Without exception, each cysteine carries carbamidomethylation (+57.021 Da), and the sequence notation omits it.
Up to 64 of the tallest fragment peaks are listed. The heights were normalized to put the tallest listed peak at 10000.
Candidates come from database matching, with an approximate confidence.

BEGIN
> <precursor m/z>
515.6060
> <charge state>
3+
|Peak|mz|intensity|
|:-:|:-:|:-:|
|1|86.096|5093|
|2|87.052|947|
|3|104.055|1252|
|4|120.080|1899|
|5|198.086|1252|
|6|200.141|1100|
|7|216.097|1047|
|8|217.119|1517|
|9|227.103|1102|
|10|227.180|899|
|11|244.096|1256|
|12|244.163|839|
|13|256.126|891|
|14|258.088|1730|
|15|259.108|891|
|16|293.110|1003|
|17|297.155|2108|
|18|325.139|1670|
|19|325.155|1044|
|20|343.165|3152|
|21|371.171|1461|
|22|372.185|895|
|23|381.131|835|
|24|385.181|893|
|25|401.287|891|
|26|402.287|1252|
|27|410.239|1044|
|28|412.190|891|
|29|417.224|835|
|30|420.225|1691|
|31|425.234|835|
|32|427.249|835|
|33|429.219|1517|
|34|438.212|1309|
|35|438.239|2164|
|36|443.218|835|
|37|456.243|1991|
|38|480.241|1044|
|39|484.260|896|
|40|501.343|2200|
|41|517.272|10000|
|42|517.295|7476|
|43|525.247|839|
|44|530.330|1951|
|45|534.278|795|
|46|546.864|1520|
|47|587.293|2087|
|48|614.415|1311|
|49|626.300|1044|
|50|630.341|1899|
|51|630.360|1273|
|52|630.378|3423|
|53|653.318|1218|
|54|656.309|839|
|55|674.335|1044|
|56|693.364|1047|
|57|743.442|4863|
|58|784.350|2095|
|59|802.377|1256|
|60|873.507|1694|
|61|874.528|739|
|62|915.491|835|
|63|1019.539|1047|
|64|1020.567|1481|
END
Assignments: 86.10 is imm. L/I; 104.06 is imm. M; 216.10 is a2; 244.10 is b2; 325.16 is b3-H2O; 343.17 is b3; 371.17 is int. LPC; 420.23 is y3; 438.24 is b4-H2O; 456.24 is b4; 484.26 is int. ILPC; 517.27 is y4; 587.29 is b5; 630.36 is y5; 656.31 is b6-H2O; 743.44 is y6; 802.38 is b7
Sequence: ENVIMSQILPCIK
Confidence: very high, 99%
Modifications: only the fixed ones | Theoretical neutral mass: 1543.8102 Da | Precursor mass error: -9.1 ppm | Intensity explained: 39% | Backbone bonds with an ion: 8 of 12 | Source protein: Serine/threonine-protein phosphatase 2A 65 kDa regulatory subunit A alpha isoform (PPP2R1A, P30153) | Organism: Homo sapiens | Measured neutral mass: 1543.796 Da | Order not fixed by the main ion series: E1-N2, S6-Q7, C11-K13

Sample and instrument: The origin of the sample is Homo sapiens. Shotgun proteome profiling of a human induced pluripotent stem cell line using a long monolithic silica C18 column without prefractionation. Replicate injections were measured to build a protein database; no experimental comparison is designed. Tryptic peptides from 4 µg cell lysate, injected onto 2 m monolithic silica C18 capillary column (100 µm i.d.), 8 h gradient at 500 nL/min, TripleTOF 5600. Conditions of this sample: material: induced pluripotent stem cells; strain: 32R1-P32. Proteins were proteolysed with trypsin. Instrument for these spectra: TripleTOF 5600.